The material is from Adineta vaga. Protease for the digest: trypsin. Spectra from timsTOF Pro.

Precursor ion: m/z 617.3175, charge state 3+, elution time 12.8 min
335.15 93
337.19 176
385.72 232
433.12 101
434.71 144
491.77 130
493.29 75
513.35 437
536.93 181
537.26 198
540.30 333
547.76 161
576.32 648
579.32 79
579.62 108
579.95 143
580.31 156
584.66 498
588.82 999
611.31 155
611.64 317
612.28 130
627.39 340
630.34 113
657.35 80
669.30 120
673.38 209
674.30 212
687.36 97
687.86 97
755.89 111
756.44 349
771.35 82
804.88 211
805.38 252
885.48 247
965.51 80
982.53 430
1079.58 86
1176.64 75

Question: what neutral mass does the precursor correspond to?
It comes to 1848.931 Da, via (m/z − 1.00728) × 3.

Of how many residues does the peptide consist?
15 residues in total.

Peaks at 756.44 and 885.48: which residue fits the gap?
A residue mass of 129.04, that of glutamate (E), matches the observed gap of 129.04.

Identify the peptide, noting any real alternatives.
IKHNT(ph)PPPEENPLRK (prob. 99%)

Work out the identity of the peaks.
513.35 y(4), 627.39 y(5), 756.44 y(6), 885.48 y(7), 982.53 y(8), 491.77 y(8)++, 1079.58 y(9), 540.30 y(9)++, 1176.64 y(10), 588.82 y(10)++, 804.88 y(13)++, 536.93 y(13)+++, 579.62 y(14)+++, 493.29 b(4), 674.30 b(5), 771.35 b(6), 434.71 b(7)++, 547.76 b(9)++, 612.28 b(10)++, 669.30 b(11)++, 965.51 y(8)-NH3, 580.31 y(10)-NH3++, 630.34 y(11)-H3PO4++, 687.36 y(12)-H3PO4++, 755.89 y(13)-H3PO4++, 576.32 b(5)-H3PO4, 673.38 b(6)-H3PO4, 337.19 b(6)-H3PO4++, 385.72 b(7)-H3PO4++, 584.66 precursor-H3PO4+++, 611.31 precursor-H2O+++, 611.64 precursor-NH3+++, 433.12 internal-HNT(ph), 537.26 y(13)+++ M+1, 579.95 y(14)+++ M+1, 687.86 y(12)-H3PO4++ M+1, 805.38 y(13)++ M+1